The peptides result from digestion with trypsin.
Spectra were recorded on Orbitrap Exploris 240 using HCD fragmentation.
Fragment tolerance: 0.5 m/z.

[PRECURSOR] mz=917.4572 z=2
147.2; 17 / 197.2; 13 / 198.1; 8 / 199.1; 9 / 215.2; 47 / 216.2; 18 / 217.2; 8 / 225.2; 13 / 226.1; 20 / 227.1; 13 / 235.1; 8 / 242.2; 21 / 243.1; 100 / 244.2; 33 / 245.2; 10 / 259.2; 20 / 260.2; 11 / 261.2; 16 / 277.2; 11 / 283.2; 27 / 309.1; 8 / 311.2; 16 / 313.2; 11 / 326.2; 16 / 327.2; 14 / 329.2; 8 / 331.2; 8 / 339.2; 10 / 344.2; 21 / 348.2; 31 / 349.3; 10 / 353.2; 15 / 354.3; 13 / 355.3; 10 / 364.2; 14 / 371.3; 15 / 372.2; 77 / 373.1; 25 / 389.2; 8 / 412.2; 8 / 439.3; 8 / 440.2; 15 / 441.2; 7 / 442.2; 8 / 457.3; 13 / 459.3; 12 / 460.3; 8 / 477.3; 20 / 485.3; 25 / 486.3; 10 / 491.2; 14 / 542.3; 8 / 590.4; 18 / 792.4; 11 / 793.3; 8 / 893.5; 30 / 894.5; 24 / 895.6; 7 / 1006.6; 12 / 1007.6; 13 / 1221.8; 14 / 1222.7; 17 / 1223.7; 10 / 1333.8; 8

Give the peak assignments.
147.2 [y1], 215.2 [a2], 225.2 [b2-H2O], 243.1 [b2], 261.2 [y2], 331.2 [y3-NH3], 344.2 [a3], 348.2 [y3], 372.2 [b3], 373.1 [b3 13C], 457.3 [a4], 459.3 [y4-H2O], 477.3 [y4], 485.3 [b4], 486.3 [b4 13C], 590.4 [y5], 792.4 [y7], 893.5 [y8], 1006.6 [y9], 1221.8 [y11]

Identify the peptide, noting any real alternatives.
LEELQSQITSDLESNK
Match probability: 0.99

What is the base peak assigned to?
The ion at m/z 243.1 is b2, corresponding to the first 2 residues (LE), charge 1+.

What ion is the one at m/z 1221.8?
What appears at m/z 1221.8 is y11, namely the last 11 residues (SQITSDLESNK), charge 1+.